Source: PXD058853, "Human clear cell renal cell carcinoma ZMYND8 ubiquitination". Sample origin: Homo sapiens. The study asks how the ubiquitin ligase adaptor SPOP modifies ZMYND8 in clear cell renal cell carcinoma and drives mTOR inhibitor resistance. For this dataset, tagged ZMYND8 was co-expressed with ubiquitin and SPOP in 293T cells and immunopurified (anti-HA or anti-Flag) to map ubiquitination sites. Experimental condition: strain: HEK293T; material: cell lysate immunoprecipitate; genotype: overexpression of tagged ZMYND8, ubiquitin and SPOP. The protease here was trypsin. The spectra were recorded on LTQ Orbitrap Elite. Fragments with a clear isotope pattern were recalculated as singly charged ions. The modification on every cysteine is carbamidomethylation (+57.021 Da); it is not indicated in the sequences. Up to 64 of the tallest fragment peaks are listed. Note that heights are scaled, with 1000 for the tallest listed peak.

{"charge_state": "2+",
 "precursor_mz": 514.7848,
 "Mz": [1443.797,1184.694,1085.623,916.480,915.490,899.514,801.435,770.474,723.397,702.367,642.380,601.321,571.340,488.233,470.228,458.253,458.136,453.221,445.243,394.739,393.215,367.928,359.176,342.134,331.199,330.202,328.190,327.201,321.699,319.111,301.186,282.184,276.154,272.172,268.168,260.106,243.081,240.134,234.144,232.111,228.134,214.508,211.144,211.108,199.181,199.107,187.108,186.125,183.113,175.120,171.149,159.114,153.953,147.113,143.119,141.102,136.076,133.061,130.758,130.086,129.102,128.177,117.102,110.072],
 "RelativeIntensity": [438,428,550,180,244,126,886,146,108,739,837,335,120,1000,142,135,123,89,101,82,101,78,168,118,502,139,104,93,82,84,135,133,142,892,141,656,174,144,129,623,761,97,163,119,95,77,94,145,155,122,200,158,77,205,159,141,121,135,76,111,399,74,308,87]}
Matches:
  INVTLPDEK (prob. 0.99)
PTMs: none | Molecular formula: C45H77N11O16 | Monoisotopic mass: 1027.5550 Da | Error: +0.1 ppm | Explained intensity: 33% | Bonds covered: 7 of 8 | Measured neutral mass: 1027.555 Da | Cleavage: one end was not made by the enzyme | Stretches of unproven order: P6-D7
Identified fragments: y1-H2O 129.102, y1-NH3 130.086, y1 147.113, b2-NH3 211.108, b2 228.134, y2 276.154, b3 327.201, y4-H2O 470.228, y4 488.233, y5 601.321, y6 702.367, y7 801.435, y8 915.490